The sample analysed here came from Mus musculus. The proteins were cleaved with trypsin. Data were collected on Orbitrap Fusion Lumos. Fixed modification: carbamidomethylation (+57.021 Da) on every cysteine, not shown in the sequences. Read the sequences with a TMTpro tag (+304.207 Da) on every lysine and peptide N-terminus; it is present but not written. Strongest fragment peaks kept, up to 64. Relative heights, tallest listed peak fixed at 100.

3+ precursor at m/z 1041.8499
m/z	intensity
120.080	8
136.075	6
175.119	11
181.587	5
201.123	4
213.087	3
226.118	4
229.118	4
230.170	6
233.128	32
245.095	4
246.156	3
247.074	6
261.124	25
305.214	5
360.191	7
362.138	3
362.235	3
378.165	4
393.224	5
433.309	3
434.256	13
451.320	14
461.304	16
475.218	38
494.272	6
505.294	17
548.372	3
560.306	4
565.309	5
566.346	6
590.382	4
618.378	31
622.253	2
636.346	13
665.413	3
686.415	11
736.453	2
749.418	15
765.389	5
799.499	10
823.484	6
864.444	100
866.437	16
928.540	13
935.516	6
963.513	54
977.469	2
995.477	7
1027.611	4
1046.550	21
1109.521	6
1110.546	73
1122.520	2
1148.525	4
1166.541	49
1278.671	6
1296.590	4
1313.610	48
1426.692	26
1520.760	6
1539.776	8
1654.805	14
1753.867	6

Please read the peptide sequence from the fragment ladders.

Precursor (3+) at m/z 1041.8499: neutral mass 3122.528 Da.

y series read C-terminus first; origin at water plus a proton (19.018):
y1 175.119: +156.101 = R
y2 246.156: +71.037 = A
y3 393.224: +147.068 = F
y4 494.272: +101.048 = T
y5 565.309: +71.037 = A
y6 636.346: +71.037 = A
y7 765.389: +129.043 = E
y8 866.437: +101.048 = T
y9 995.477: +129.040 = E
y10 1109.521: +114.044 = N
y11 1166.541: +57.020 = G
y12 1313.610: +147.069 = F
y13 1426.692: +113.082 = L/I
y14 1539.776: +113.084 = L/I
y15 1654.805: +115.029 = D
y16 1753.867: +99.062 = V
Interval from the last y ion to the full peptide (MH+): 1369.67 = a gap, left open

b series, reading in from the N-terminus, initial value a proton (1.007):
b1 434.256: +433.249 = E with the terminal +304.21
b2 505.294: +71.038 = A
b3 618.378: +113.084 = L/I
b4 749.418: +131.040 = M
b5 864.444: +115.026 = D
b6 963.513: +99.069 = V
b7 1110.546: +147.033 = M(+15.99)

b 1110.546 plus y 1753.867 differs from the neutral mass plus two protons by 260.13 = possibly L/I + M(+15.99), or P + Y

These singly charged ions give only part of the sequence: EALMDVM[Oxidation](260.13 Da)VDLLFGNETEAATFAR. Leu and Ile weigh the same, so both are written L.

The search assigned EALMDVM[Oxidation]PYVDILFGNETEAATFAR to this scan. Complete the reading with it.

PY accounts for the 260.13 gap (calc. 260.116).
Total: 3122.527 Da calculated, 3122.528 Da from the precursor.

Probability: 0.99
Ions assigned: 175.119 [y1+] | 246.156 [y2+] | 393.224 [y3+] | 494.272 [y4+] | 565.309 [y5+] | 636.346 [y6+] | 765.389 [y7+] | 866.437 [y8+] | 995.477 [y9+] | 1109.521 [y10+] | 1166.541 [y11+] | 1313.610 [y12+] | 1426.692 [y13+] | 1539.776 [y14+] | 1654.805 [y15+] | 1753.867 [y16+] | 434.256 [b1+] | 505.294 [b2+] | 618.378 [b3+] | 749.418 [b4+] | 864.444 [b5+] | 963.513 [b6+] | 1110.546 [b7+] | 977.469 [y9-H2O+] | 1148.525 [y11-H2O+] | 1296.590 [y12-NH3+] | 1046.550 [b7-CH4SO+] | 1520.760 [b11-CH4SO+] | 590.382 [a3+] | 935.516 [a6+] | 201.123 [int. DI-CO] | 229.118 [int. DI] | 233.128 [int. PY-CO] | 245.095 [int. M[Oxidation]P] | 247.074 [int. MD] | 261.124 [int. PY] | 360.191 [int. PYV] | 362.138 [int. DVM[Oxidation]] | 378.165 [int. YVD] | 475.218 [int. PYVD] | 120.080 [immonium F] | 136.075 [immonium Y] | 305.214 [whole tag]